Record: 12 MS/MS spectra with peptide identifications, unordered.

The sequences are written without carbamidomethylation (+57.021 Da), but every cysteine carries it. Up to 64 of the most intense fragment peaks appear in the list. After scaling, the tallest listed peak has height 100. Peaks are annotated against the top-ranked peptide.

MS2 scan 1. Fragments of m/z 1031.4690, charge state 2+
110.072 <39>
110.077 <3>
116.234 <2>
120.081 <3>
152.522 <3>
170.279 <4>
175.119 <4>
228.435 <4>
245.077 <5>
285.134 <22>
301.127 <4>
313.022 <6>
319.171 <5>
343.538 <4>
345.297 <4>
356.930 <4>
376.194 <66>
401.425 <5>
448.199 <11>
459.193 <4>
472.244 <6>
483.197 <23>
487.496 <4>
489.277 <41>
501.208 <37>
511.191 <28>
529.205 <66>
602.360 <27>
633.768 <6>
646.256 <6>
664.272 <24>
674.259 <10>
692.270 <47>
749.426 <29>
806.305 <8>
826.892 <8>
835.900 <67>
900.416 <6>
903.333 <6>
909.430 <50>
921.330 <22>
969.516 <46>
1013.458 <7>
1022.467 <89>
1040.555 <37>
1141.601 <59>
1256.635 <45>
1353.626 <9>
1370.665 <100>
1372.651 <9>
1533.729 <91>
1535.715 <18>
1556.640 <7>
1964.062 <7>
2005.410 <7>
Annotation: y1 175.12; y3 319.17; y4 376.19; y5 489.28; y6 602.36; y7 749.43; y9 969.52; y10 1040.56; y11 1141.60; y12 1256.64; y13 1370.67; y14 1533.73; y15++ 835.90; y16++ 909.43; b2 245.08; b4 529.21; b5 692.27; b6 806.31; b7 921.33; y5-NH3 472.24; y13-NH3 1353.63; y15-H2O++ 826.89; y16-H2O++ 900.42; b4-H2O 511.19; b5-H2O 674.26; b7-H2O 903.33; b13-NH3 1556.64; a4 501.21; a5 664.27; p-H2O++ 1022.47; internal FH 285.13; internal HY 301.13; internal FHY 448.20; imm H 110.07; imm F 120.08
Top hit: EDFHYNDTAGYFIIGGSR - 99%

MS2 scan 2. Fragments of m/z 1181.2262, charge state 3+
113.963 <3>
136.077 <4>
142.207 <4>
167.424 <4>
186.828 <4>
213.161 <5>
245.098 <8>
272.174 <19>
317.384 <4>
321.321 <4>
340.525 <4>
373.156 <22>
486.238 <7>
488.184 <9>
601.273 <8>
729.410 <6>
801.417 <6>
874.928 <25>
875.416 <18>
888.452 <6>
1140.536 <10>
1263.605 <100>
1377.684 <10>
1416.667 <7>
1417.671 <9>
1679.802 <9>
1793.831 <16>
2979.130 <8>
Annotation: y2 272.17; y6 801.42; y7 888.45; y10 1263.61; y14++ 874.93; b2 213.16; b11 1140.54; b13 1416.67; b16 1793.83; internal PM[+15.9949] 245.10; internal PM[+15.9949]Q 373.16; internal PM[+15.9949]QL 486.24; internal DPM[+15.9949]Q 488.18; imm Y 136.08; b13 13C 1417.67
Top hit: VIESVSSDGHEYIYVDPM[+15.9949]QLPYDSTWELPR - 90%

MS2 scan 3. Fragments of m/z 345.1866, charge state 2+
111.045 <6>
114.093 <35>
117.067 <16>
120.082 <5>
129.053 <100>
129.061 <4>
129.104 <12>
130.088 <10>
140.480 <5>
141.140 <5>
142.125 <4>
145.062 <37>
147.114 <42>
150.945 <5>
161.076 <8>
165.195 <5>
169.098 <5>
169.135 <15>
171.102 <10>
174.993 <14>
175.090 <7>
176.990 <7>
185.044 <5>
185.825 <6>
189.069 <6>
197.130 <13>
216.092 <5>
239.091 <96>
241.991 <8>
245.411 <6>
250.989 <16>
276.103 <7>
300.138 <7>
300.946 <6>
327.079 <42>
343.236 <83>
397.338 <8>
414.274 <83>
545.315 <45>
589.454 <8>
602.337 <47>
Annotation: y1 147.11; y3 343.24; y4 414.27; y5 545.32; y6 602.34; b2 145.06; b3 276.10; y1-H2O 129.10; y1-NH3 130.09; a2 117.07; internal GM-CO 161.08; internal AP 169.10; internal PV-CO 169.14; internal GM 189.07; internal PV 197.13; internal MAP 300.14
Top hit: SGMAPVK - 98%

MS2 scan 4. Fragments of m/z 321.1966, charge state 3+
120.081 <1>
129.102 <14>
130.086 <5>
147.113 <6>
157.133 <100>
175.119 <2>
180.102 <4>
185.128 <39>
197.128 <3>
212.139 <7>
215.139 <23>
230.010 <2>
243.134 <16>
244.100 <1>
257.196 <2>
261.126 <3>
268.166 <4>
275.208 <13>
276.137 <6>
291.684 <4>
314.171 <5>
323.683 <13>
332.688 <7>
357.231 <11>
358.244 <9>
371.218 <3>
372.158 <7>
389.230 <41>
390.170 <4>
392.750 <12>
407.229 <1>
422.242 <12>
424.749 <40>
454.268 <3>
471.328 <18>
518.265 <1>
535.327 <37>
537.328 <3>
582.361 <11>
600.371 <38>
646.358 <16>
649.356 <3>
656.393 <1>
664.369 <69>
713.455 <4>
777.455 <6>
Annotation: y1 147.11; y2 275.21; y3 422.24; y4 535.33; y4++ 268.17; y5 664.37; y5++ 332.69; y6 777.46; y6++ 389.23; y7++ 424.75; b2 185.13; y1-H2O 129.10; y1-NH3 130.09; y2-H2O 257.20; y3-CH4SO 358.24; y4-CH4SO 471.33; y5-CH4SO 600.37; y5-H2O 646.36; y5-H2O++ 323.68; y6-CH4SO 713.46; y6-CH4SO++ 357.23; y7-CH4SO++ 392.75; a2 157.13; internal LE-CO 215.14; internal LE 243.13; internal LM[+15.9949] 261.13; internal M[+15.9949]K 276.14; internal ALE 314.17; internal ELM[+15.9949]-H2O 372.16; internal ELM[+15.9949] 390.17; internal ELM[+15.9949]K 518.27
Top hit: LALELM[+15.9949]KK - 99%

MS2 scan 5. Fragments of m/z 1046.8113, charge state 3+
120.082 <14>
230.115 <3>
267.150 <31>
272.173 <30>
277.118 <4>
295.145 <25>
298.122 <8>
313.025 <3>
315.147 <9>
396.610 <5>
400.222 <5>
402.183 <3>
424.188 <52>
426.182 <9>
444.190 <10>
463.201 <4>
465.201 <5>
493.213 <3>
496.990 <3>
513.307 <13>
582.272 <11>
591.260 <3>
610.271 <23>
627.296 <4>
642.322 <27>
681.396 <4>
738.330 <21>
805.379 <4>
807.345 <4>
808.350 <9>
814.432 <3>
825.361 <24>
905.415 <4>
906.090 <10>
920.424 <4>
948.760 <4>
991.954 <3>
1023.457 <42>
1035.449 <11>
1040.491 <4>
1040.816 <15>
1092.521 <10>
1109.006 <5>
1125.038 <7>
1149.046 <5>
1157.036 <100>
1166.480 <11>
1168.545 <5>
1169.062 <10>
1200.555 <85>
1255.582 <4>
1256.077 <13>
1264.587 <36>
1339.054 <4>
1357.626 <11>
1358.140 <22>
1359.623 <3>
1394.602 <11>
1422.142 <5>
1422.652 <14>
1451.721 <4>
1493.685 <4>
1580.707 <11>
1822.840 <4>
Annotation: y2 272.17; y25++ 1358.14; y26++ 1422.65; b2 295.15; b3 424.19; b4 610.27; b5 738.33; b6 825.36; b9 1092.52; y22-NH3++ 1149.05; b6-H2O 807.35; a2 267.15; a4 582.27; p-H2O+++ 1040.82; internal FE 277.12; internal WQ 315.15; internal EWQ-H2O 426.18; internal EWQ 444.19; internal FEW 463.20; internal FEWQ 591.26; imm F 120.08
Top hit: FFEWQSPGLPNTAAMENGTGPYGEERPR - 90%

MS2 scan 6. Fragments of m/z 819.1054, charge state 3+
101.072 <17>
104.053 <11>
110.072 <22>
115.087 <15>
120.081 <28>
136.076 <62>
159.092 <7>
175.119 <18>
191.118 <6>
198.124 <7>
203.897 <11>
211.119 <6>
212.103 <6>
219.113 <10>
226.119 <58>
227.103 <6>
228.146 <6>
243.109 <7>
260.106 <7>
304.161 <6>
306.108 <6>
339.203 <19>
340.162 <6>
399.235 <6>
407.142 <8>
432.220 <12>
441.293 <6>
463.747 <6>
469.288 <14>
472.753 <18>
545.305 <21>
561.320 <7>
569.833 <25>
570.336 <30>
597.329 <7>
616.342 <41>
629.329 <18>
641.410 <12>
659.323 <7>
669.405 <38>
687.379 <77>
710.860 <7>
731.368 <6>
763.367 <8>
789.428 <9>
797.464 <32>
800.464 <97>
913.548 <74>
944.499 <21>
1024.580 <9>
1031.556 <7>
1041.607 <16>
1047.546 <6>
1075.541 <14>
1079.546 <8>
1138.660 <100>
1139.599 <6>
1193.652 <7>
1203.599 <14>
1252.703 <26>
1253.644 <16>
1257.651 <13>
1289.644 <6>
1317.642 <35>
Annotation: y1 175.12; y2 304.16; y3 432.22; y4 545.31; y5 616.34; y6 687.38; y7 800.46; y8 913.55; y9 1041.61; y10 1138.66; y10++ 569.83; y11 1252.70; b2 228.15; b4 469.29; b5 570.34; b6 669.41; b7 797.46; b7++ 399.24; b8 944.50; b8++ 472.75; b9 1075.54; b10 1203.60; b11 1317.64; b11++ 659.32; y9-NH3 1024.58; y10-NH3++ 561.32; b2-NH3 211.12; b8-H2O++ 463.75; b10-CH4SO 1139.60; b11-CH4SO 1253.64; b13-NH3++ 763.37; a4 441.29; a6 641.41; a9 1047.55; a11 1289.64; internal PQ-CO 198.12; internal NP 212.10; internal PQ 226.12; internal QN 243.11; internal MQ 260.11; internal PQI 339.20; internal QNP 340.16; internal QM[+15.9949]M 407.14; imm Q 101.07; imm M 104.05
Top hit: ARQLTVQM[+15.9949]MQNPQILAALQER - 99%

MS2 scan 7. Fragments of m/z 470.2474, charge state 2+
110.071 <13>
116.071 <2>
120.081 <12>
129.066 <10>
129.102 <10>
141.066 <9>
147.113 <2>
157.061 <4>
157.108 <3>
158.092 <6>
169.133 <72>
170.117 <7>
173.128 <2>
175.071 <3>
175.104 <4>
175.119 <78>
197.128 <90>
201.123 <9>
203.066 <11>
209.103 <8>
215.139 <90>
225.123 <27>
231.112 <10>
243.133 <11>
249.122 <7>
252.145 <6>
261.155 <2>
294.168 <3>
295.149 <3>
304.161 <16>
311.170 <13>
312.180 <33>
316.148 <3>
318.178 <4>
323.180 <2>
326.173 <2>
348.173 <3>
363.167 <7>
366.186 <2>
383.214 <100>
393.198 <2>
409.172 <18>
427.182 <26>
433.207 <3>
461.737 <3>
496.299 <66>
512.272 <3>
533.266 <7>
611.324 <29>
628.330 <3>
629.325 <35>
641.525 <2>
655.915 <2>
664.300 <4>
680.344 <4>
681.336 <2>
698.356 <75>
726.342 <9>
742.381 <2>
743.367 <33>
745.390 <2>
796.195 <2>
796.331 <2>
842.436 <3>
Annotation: y1 175.12; y2 304.16; y3 433.21; y5 629.33; y6 743.37; y7 842.44; b2 197.13; b3 311.17; y1-H2O 157.11; y1-NH3 158.09; y6-NH3 726.34; a2 169.13; p-NH3++ 461.74; internal PVE 326.17
Top hit: PVNPVEQ[+0.9840]R - 99%

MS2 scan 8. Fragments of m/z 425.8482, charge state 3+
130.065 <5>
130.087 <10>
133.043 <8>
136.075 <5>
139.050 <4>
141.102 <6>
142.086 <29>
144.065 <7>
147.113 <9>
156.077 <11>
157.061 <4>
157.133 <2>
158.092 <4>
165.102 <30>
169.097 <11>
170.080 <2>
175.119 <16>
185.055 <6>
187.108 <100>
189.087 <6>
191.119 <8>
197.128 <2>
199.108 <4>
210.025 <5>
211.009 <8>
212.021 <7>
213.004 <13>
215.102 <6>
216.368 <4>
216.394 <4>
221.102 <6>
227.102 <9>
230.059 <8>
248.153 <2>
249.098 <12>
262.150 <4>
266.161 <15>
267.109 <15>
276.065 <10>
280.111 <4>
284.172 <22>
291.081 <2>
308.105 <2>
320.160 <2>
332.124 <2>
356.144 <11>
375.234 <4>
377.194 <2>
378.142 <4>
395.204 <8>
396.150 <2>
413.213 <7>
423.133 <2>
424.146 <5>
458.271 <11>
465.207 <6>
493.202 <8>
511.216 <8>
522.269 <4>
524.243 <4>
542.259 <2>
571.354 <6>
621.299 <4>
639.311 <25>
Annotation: y1 147.11; y2 284.17; y3 413.21; y4 542.26; y5 639.31; y5++ 320.16; b2 215.10; y1-NH3 130.09; y2-H2O 266.16; y3-H2O 395.20; y4-H2O 524.24; y5-H2O 621.30; a2 187.11; internal PEE 356.14; internal EEH-H2O 378.14; internal EEH 396.15; internal FCD 423.13; internal PEEH 493.20; imm C(cam) 133.04
Top hit: DVFCDPEEHK - 99%

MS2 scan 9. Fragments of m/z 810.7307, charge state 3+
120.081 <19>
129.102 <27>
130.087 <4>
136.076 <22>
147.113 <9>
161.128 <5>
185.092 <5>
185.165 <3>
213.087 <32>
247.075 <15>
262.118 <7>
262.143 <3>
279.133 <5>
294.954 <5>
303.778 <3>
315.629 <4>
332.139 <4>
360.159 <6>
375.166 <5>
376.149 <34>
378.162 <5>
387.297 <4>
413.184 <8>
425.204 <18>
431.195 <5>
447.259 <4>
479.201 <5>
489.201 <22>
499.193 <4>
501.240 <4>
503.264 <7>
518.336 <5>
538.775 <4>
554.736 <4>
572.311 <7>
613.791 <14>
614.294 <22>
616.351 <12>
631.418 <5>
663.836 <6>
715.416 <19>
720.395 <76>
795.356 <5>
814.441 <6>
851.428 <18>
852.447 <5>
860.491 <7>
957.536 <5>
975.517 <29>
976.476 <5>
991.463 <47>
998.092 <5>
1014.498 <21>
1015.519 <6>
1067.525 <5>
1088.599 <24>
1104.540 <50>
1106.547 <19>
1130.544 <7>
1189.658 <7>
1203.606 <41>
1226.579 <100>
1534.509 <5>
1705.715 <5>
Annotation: y1 147.11; y2 262.14; y3 425.20; y6 720.40; y7 851.43; y8 1014.50; y10 1226.58; y10++ 613.79; b2 247.08; b3 360.16; b4 489.20; b8 991.46; b9 1104.54; b10 1203.61; y1-H2O 129.10; y1-NH3 130.09; internal PD-CO 185.09; internal PD 213.09; internal PNY 375.17; internal PDY 376.15; internal KPNY 503.26; imm Y 136.08; y10++ 13C 614.29
Top hit: MDLEKPNYIVPDYMPVVYDK via the M+1 peak - 90%

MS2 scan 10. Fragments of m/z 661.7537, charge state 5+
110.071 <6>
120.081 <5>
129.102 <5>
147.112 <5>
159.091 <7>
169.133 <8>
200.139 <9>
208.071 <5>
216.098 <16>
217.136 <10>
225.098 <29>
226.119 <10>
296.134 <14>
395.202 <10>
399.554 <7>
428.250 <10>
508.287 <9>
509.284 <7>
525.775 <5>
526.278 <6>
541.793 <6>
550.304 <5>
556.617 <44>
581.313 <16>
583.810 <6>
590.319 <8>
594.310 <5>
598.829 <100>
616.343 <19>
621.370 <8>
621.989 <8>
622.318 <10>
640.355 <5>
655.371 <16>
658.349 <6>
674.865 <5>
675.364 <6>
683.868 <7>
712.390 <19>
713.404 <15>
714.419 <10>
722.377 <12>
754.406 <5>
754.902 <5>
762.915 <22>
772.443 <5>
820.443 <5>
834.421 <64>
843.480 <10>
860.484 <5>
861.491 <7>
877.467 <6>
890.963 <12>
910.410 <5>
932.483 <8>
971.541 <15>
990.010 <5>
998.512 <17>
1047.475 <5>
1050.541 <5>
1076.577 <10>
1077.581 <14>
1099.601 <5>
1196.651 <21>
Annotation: y1 147.11; y5 616.34; y6 772.44; y7 843.48; y8 971.54; y9 1099.60; y9++ 550.30; y10 1196.65; y10++ 598.83; y10+++ 399.55; y11++ 655.37; y12++ 712.39; y13++ 762.92; b2 225.10; b3 296.13; b4 395.20; b5 508.29; b6 621.37; b10++ 583.81; b11++ 640.36; b12++ 683.87; b14++ 834.42; b14+++ 556.62; b15++ 890.96; b15+++ 594.31; b17++ 998.51; y1-H2O 129.10; y9-NH3++ 541.79; y10-NH3++ 590.32; y13-NH3++ 754.41; b12-H2O++ 674.87; b16-H2O++ 932.48; p-NH3^5 658.35; internal TN 216.10; internal PQ 226.12; internal PQQAR 581.31; imm H 110.07; imm F 120.08; imm W 159.09; b12-H2O++ 13C 675.36; y13-NH3++ 13C 754.90
Top hit: SHAVLIHHRDISWDLTNLPQQARPPFQK - 99%

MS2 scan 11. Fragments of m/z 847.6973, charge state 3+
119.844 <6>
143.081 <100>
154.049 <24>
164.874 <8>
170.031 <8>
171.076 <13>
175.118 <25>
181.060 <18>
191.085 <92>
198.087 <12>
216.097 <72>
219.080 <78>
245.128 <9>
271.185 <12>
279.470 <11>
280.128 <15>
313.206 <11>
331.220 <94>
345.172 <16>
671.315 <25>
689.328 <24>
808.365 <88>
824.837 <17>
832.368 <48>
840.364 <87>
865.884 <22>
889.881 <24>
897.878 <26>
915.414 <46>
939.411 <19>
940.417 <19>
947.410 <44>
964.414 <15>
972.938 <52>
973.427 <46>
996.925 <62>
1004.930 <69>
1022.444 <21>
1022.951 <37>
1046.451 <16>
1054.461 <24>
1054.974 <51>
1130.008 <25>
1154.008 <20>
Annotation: y1 175.12; y2 331.22; y5 689.33; y5++ 345.17; y14++ 840.36; y15++ 897.88; y16++ 947.41; y17++ 1004.93; y18++ 1054.46; b2 219.08; y2-H2O 313.21; y5-H2O 671.32; y14-CH4SO++ 808.37; y15-CH4SO++ 865.88; y16-CH4SO++ 915.41; a2 191.09
Top hit: SMSQVDVDSGIENM[+15.9949]EVDENDRR - 85%; else something else - 15%

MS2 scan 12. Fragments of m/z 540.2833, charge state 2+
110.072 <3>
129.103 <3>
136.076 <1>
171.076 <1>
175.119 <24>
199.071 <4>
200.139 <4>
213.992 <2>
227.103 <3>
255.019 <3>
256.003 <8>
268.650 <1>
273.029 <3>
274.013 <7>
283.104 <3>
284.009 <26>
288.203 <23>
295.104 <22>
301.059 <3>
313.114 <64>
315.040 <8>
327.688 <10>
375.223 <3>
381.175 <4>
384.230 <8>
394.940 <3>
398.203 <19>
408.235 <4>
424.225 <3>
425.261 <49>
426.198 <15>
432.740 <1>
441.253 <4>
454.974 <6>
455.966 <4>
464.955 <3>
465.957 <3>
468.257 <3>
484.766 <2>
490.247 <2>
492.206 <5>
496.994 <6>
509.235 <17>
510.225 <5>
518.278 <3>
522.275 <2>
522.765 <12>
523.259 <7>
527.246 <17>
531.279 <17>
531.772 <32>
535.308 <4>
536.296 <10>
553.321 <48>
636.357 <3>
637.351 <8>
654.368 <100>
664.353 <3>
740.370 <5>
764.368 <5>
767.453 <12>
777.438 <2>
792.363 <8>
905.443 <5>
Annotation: y1 175.12; y2 288.20; y3 425.26; y4 553.32; y5 654.37; y5++ 327.69; y6 767.45; y6++ 384.23; y7++ 441.25; y8++ 484.77; b2 199.07; b3 313.11; b4 426.20; b5 527.25; b7 792.36; b8 905.44; y3-NH3 408.24; y4-H2O 535.31; y4-NH3 536.30; y4-NH3++ 268.65; y5-H2O 636.36; y6-H2O++ 375.22; y7-NH3++ 432.74; b3-H2O 295.10; b5-H2O 509.24; a2 171.08; a4 398.20; a7 764.37; p-H2O++ 531.28; p-NH3++ 531.77; imm H 110.07
Top hit: [-17.0265]-QSNLTQHLR - 99%

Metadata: organism=Homo sapiens. enzyme=trypsin. Ions fragmented via HCD.